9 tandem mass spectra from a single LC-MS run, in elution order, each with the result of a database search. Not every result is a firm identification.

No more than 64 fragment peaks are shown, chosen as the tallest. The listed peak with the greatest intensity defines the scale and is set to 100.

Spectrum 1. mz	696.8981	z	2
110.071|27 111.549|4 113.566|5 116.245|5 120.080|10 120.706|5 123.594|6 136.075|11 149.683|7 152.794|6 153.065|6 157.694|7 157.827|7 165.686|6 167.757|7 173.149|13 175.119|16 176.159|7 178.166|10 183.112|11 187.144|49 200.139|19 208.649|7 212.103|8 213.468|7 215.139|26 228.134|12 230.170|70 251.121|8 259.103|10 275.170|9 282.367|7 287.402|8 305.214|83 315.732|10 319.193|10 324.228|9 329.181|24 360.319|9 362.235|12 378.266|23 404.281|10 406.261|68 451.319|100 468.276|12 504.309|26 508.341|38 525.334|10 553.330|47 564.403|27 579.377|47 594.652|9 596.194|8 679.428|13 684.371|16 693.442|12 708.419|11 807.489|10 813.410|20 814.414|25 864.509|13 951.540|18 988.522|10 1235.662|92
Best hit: [TMTpro]-TFMEAGK[TMTpro] with an M+1 precursor (firm)
Cleavages seen: 6 of 6 | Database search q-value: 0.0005 | From protein: BRCA2 and CDKN1A-interacting protein (Bccip, Q9CWI3) | Taxon: Mus musculus
Fragment matches:
imm(F)	120.080
whole tag	305.214
a1	378.266
b1	406.261
y1	451.319
y2	508.341
a2	525.334
b2	553.330
y3	579.377
b3	684.371
y4	708.419
b4	813.410
b4 iso1	814.414

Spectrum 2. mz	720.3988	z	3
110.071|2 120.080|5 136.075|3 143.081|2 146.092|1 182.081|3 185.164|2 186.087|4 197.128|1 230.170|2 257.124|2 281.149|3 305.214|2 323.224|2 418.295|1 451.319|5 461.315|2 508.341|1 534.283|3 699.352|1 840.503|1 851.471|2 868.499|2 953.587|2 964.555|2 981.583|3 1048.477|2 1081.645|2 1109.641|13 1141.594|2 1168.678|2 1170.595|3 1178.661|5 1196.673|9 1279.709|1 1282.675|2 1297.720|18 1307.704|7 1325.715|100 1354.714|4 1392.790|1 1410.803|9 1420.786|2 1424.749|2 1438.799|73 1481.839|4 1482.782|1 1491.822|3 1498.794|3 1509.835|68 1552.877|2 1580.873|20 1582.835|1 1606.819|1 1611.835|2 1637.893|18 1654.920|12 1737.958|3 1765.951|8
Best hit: [TMTpro]-RPYFLQSELAAGQLVY (firm)
Cleavages seen: 13 of 15 | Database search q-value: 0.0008 | From protein: Chondroitin sulfate proteoglycan 4 (Cspg4, Q8VHY0) | Taxon: Mus musculus
Fragment matches:
imm(F)	120.080
imm(Y)	136.075
AA internal	143.081
y1	182.081
GQ internal	186.087
AGQ internal	257.124
y2	281.149
whole tag	305.214
b1	461.315
a4	840.503
b4-NH3	851.471
b4	868.499
a5	953.587
b5-NH3	964.555
b5	981.583
a6	1081.645
b6	1109.641
a7	1168.678
b7-H2O	1178.661
b7	1196.673
a8	1297.720
b8-H2O	1307.704
b8	1325.715
a9	1410.803
b9-H2O	1420.786
b9	1438.799
a10	1481.839
b10-H2O	1491.822
b10	1509.835
a11	1552.877
b11	1580.873
b12	1637.893
a13	1737.958
b13	1765.951

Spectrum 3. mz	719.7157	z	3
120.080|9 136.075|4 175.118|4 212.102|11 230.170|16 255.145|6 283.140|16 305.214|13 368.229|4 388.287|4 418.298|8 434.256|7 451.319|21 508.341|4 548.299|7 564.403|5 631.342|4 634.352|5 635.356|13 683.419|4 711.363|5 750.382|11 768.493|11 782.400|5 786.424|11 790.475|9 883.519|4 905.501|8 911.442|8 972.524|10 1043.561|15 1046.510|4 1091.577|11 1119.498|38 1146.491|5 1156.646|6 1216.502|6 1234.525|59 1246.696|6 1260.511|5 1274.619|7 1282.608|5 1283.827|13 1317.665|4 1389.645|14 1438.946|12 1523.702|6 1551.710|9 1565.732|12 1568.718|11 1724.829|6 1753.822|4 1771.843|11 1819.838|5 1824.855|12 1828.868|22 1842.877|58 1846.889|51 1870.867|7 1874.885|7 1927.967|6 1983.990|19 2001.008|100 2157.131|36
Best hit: [TMTpro]-ENYAELLDDGFLK[TMTpro] with a sodium ion in place of a proton (+21.982 Da); the site is not settled (tentative)
Fragment matches:
imm(F)	120.080
imm(Y)	136.075
whole tag	305.214
b1	434.256
y1	451.319
b2	548.299
y2	564.403
b3	711.363
y4	768.493
b4	782.400
y5	883.519
b5	911.442
y8	1246.696
b8	1274.619
b9	1389.645
prec	2157.131

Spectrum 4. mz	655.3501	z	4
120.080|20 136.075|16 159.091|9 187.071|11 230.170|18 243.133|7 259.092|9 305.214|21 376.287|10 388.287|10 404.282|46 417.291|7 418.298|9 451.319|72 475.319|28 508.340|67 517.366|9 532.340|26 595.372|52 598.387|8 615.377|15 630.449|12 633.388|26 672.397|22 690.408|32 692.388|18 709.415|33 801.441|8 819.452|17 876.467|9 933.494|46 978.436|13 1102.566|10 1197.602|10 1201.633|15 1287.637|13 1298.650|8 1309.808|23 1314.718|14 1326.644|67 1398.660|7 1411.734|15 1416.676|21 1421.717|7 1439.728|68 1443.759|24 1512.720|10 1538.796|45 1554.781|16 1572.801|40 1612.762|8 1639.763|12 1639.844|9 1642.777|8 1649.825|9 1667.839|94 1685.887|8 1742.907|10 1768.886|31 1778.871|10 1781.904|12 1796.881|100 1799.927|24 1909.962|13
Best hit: [TMTpro]-VAGTGEGGLEELVEELNSGK[TMTpro], carrying a sodium ion in place of a proton (+21.982 Da) at an undetermined site (good)
From protein: Drebrin-like protein (Dbnl, Q62418) | Taxon: Mus musculus
Fragment matches:
GE internal	187.071
EL internal	243.133
EE internal	259.092
whole tag	305.214
a1	376.287
b1	404.282
y1	451.319
b2	475.319
y2	508.340
b3	532.340
y3	595.372
b4-H2O	615.377
b4	633.388
b5-H2O	672.397
b5	690.408
y4-NH3	692.388
y4	709.415
b6-H2O	801.441
b6	819.452
b7	876.467
b8	933.494
b10	1197.602
a11	1298.650
b11	1326.644
a12	1411.734
b12-H2O	1421.717
b12	1439.728
b13	1538.796
y11-H2O	1554.781
y11	1572.801
a14	1639.844
b14-H2O	1649.825
b14	1667.839
y12	1685.887
y13	1742.907
a15	1768.886
b15-H2O	1778.871
y14-H2O	1781.904
b15	1796.881
y14	1799.927
b16	1909.962

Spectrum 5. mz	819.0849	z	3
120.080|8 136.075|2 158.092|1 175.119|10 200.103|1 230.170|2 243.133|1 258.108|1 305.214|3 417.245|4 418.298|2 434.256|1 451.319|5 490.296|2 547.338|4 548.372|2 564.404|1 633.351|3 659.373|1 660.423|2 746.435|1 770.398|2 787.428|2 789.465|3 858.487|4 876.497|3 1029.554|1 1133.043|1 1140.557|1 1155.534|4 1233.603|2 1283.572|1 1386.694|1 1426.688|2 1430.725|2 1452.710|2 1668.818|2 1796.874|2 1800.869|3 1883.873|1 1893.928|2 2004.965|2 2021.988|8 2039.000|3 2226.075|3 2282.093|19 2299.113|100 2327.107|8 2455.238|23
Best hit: [TMTpro]-EQALQEAMAQLEQLELER with a sodium ion in place of a proton (+21.982 Da); the site is not settled (good)
From protein: Switch-associated protein 70 (Swap70, Q6A028) | Taxon: Mus musculus
Fragment matches:
y1-NH3	158.092
y1	175.119
whole tag	305.214
y3	417.245
b1	434.256
b3	633.351
y5	659.373
b4	746.435
y6-NH3	770.398
y6	787.428
y8	1029.554
b10	1426.688
y12	1430.725
b12	1668.818
b13	1796.874
y16	1893.928
y17-NH3	2004.965
y17	2021.988
b15	2039.000
prec	2455.238

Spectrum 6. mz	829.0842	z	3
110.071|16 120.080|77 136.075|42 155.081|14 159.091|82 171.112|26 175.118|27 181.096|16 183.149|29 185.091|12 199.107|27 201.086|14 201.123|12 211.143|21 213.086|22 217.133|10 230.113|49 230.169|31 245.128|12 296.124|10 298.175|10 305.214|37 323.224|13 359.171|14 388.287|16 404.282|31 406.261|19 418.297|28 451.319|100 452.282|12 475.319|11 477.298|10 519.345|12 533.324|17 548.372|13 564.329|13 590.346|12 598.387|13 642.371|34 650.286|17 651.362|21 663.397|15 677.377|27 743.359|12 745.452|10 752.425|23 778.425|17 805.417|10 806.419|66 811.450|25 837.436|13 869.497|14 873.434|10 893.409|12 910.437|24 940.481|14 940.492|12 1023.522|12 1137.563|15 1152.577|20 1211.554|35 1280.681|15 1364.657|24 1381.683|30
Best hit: [TMTpro]-TASSWEEDWFANIPLAWR with an M+2 precursor (fair)
Fragment matches:
imm(F)	120.080
imm(W)	159.091
y1	175.118
whole tag	305.214
b1	406.261
b2	477.298
b3	564.329
y5	642.371
b4	651.362
b5	837.436
y7	869.497

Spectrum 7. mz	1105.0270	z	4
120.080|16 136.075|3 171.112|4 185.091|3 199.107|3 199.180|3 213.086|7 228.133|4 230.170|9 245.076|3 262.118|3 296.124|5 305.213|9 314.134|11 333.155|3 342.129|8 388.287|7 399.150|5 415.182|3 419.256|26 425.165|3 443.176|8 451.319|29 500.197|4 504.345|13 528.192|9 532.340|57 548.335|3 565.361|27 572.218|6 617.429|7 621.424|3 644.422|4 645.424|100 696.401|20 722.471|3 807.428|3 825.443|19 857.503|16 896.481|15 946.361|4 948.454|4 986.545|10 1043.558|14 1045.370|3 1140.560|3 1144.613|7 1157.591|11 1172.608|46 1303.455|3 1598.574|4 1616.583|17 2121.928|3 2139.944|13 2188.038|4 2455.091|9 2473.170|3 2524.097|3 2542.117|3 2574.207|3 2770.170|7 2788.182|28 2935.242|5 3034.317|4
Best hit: [TMTpro]-NILPDEGEPTDEETTGDISDSMDFVLLNFAEMNK[TMTpro] + a sodium ion in place of a proton (+21.982 Da) (site open) (good)
From protein: Vacuolar protein sorting-associated protein 35 (Vps35, Q9EQH3) | Taxon: Mus musculus
Fragment matches:
imm(F)	120.080
PT-CO internal	171.112
PD-CO internal	185.091
PT internal	199.107
PD internal	213.086
LN internal	228.133
DE internal	245.076
NF internal	262.118
PTD-H2O internal	296.124
whole tag	305.213
PTD internal	314.134
NFA internal	333.155
PDE internal	342.129
PDEG internal	399.150
b1	419.256
EPTD internal	443.176
y1	451.319
a2	504.345
PDEGE internal	528.192
b2	532.340
y2-NH3	548.335
y2	565.361
a3	617.429
b3	645.424
y3	696.401
y4-H2O	807.428
y4	825.443
b5	857.503
y5	896.481
b6	986.545
b7	1043.558
y7-NH3	1140.560
a8	1144.613
y7	1157.591
b8	1172.608
b17-H2O	2121.928
b17	2139.944
b20	2455.091
b21-H2O	2524.097
b21	2542.117
b23-H2O	2770.170
b23	2788.182
b24	2935.242
b25	3034.317

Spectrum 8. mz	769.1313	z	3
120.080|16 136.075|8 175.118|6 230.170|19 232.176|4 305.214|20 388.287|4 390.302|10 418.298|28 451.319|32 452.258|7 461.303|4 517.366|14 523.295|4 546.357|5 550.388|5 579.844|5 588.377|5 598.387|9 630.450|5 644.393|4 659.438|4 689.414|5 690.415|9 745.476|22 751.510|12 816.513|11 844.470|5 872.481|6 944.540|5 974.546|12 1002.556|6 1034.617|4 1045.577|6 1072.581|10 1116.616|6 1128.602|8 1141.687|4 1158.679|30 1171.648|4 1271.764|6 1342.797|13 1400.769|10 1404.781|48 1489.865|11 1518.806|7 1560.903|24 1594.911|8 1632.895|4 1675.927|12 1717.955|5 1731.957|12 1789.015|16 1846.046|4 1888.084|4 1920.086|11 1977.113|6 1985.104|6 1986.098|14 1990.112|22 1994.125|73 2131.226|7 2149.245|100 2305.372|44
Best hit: no reliable match

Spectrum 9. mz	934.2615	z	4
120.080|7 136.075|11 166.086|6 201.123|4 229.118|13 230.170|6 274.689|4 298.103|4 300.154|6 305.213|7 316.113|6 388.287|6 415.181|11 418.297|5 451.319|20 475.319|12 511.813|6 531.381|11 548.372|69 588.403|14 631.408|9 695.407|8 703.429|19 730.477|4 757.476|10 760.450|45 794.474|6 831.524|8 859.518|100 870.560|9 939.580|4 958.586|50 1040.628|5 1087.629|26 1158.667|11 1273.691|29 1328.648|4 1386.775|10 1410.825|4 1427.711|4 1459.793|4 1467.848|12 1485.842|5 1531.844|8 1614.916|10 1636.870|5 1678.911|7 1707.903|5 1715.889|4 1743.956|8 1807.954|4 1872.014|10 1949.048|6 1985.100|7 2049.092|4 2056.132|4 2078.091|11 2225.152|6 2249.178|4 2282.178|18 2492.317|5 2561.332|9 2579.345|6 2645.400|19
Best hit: [TMTpro]-GLIDGVVEADLVEALQEFGPISYVVVM[Oxidation]PK[TMTpro], carrying a sodium ion in place of a proton (+21.982 Da) at an undetermined site (good)
From protein: Heterogeneous nuclear ribonucleoprotein L (Hnrnpl, Q8R081) | Taxon: Mus musculus
Fragment matches:
imm(F)	120.080
imm(Y)	136.075
IS internal	201.123
ID internal	229.118
y2(2+)	274.689
EAD-H2O internal	298.103
VEA internal	300.154
whole tag	305.213
EAD internal	316.113
VEAD internal	415.181
y1	451.319
b2	475.319
y2	548.372
b3	588.403
y3-CH4SO	631.408
y3	695.407
b4	703.429
y4-CH4SO	730.477
b5	760.450
y4	794.474
a6	831.524
b6	859.518
b7	958.586
b8	1087.629
b9	1158.667
b10	1273.691
b11	1386.775
b12	1485.842
b13	1636.870
b14	1707.903
b16	1949.048
b17	2078.091
b18	2225.152
y17	2249.178
b19	2282.178
b21	2492.317
b22-H2O	2561.332
b22	2579.345

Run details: Species sampled: Mus musculus. The sample: material: chondrocytes; extract: total protein (unenriched); fraction: 10. Protein cleavage by trypsin. These spectra were measured on Orbitrap Fusion Lumos.